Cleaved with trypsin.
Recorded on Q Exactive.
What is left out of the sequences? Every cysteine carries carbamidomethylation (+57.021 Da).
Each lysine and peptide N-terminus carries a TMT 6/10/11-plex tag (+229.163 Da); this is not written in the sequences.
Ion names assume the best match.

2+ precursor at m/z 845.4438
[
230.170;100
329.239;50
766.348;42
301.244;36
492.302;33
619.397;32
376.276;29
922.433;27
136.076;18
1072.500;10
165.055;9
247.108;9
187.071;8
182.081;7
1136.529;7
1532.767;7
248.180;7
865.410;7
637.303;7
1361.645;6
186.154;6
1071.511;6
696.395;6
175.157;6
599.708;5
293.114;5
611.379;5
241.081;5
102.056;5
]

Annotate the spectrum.
| m/z | ion |
|---|---|
| 102.056 | imm E |
| 136.076 | imm Y |
| 230.170 | cleaved tag |
| 301.244 | a1 |
| 329.239 | b1 |
| 376.276 | y1 |
| 492.302 | b2 |
| 611.379 | a3 |
| 619.397 | y4 |
| 696.395 | b4 |
| 1071.511 | b7 |

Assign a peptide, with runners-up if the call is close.
VYFGMEDGSVK
Probability correct: 0.99

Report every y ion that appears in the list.
y1 and y4.